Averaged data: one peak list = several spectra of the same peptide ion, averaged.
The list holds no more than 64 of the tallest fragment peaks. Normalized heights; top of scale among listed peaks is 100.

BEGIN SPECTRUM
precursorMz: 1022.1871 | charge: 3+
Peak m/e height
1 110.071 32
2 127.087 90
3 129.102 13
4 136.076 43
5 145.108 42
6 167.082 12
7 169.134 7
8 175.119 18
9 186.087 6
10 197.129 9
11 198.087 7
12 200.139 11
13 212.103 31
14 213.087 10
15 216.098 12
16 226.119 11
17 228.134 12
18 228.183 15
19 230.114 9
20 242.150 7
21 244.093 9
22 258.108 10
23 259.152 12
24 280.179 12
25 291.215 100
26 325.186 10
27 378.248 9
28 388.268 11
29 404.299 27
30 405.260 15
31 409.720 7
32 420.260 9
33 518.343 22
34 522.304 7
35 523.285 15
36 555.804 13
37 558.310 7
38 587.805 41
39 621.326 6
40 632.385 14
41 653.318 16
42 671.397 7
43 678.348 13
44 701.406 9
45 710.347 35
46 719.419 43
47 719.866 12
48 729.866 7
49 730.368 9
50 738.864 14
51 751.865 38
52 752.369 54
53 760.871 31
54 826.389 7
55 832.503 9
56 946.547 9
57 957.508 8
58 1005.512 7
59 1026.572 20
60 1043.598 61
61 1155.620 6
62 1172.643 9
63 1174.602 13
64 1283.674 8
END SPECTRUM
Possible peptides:
1. (itraq4)-RQELM(ox)LNEMNTMLQEPNISNNLK(itraq4) (99%)
Modified residues: an iTRAQ 4-plex tag on the N-terminus, oxidation on M5 and an iTRAQ 4-plex tag on K23 | Calculated monoisotopic mass: 3063.5395 Da | Bonds covered: 17 of 22 | Species: Plasmodium falciparum | Order taken from the database: R1-E3, L6-N7, M9-N10, L13-Q14
Peak assignments: 145.108 = cleaved tag | 198.087 = internal-NT-18 | 200.139 = internal-LN-28 | 212.103 = internal-PN | 216.098 = internal-NT | 228.134 = internal-LN | 230.114 = internal-QE-28 | 242.150 = internal-LQ | 244.093 = internal-NE | 258.108 = internal-QE | 291.215 = y(1) | 325.186 = internal-PNI | 404.299 = y(2) | 409.720 = b(5)^2 | 518.343 = y(3) | 522.304 = y(8)^2 | 523.285 = b(7)^2 | 558.310 = b(3) | 587.805 = b(8)^2 | 632.385 = y(4) | 671.397 = b(4) | 701.406 = y(5)-18 | 710.347 = b(10)^2 | 719.419 = y(5) | 751.865 = b(11)-18^2 | 752.369 = b(11)-18^2 13C | 760.871 = b(11)^2 | 826.389 = b(12)^2 | 832.503 = y(6) | 946.547 = y(7) | 1026.572 = y(8)-17 | 1043.598 = y(8) | 1155.620 = y(9)-17 | 1172.643 = y(9) | 1174.602 = b(8) | 1283.674 = y(10)-17

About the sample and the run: The sample comes from Plasmodium falciparum. Acquired with HCD fragmentation.